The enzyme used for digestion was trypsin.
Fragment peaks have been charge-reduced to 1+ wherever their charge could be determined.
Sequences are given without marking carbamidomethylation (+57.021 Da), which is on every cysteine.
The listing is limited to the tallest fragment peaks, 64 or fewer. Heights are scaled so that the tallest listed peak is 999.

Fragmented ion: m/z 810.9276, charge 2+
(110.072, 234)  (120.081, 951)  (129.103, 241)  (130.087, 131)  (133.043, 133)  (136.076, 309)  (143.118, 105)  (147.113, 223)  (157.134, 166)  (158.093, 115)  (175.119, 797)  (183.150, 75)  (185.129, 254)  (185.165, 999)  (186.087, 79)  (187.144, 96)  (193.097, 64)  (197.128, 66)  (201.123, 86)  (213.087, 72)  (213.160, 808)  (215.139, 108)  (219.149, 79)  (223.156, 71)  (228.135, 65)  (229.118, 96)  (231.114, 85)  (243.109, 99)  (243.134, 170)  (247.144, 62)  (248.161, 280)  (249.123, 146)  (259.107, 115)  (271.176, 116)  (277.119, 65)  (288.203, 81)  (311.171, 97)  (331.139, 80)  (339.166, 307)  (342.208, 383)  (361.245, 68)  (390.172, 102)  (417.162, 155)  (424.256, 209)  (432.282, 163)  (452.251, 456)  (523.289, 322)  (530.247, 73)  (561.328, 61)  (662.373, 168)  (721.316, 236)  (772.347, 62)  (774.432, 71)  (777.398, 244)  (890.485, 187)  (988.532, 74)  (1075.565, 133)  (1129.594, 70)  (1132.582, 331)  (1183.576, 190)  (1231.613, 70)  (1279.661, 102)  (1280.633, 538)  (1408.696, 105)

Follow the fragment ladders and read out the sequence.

Charge 2+ and m/z 810.9276 put the neutral mass of the precursor at 1619.841 Da.

The y series is read from the C-terminus and starts from water plus a proton (19.018):
y1 147.113: +128.095 = K
y2 248.161: +101.048 = T
y3 361.245: +113.084 = L/I
y4 432.282: +71.037 = A
y5 561.328: +129.046 = E
y6 662.373: +101.045 = T
y7 777.398: +115.025 = D
y8 890.485: +113.087 = L/I
y10 1075.565: +185.080 = a mass that would fit A + N, or G + Q
y11 1132.582: +57.017 = G
y12 1279.661: +147.079 = F
y13 1408.696: +129.035 = E
Going from the last y ion to the whole peptide (MH+): 212.15 = a mass that would fit L/I + V

The steps fix <gap 212.15>EFG<gap 185.080>LDTEALTK, where a mass stands for residues that they leave open. L = Leu or Ile.

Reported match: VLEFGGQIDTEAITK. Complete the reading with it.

The gap of 212.15 is VL, calculated 212.152.
The gap of 185.080 is GQ, calculated 185.080.
Calculated mass 1619.841 Da; observed 1619.841 Da.

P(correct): 0.99
Peaks accounted for: 147.113 = y1, 248.161 = y2, 361.245 = y3, 432.282 = y4, 561.328 = y5, 662.373 = y6, 777.398 = y7, 890.485 = y8, 1075.565 = y10, 1132.582 = y11, 1279.661 = y12, 1408.696 = y13, 213.160 = b2, 129.103 = y1-H2O, 130.087 = y1-NH3, 185.165 = a2, 157.134 = internal AI-CO, 158.093 = internal GQ-CO, 185.129 = internal AI, 186.087 = internal GQ, 187.144 = internal IT-CO, 197.128 = internal IT-H2O, 201.123 = internal ID-CO, 215.139 = internal IT, 229.118 = internal ID, 243.109 = internal GGQ, 243.134 = internal LE, 249.123 = internal EF-CO, 259.107 = internal EF-H2O, 277.119 = internal EF, 417.162 = internal DTEA, 120.081 = imm. F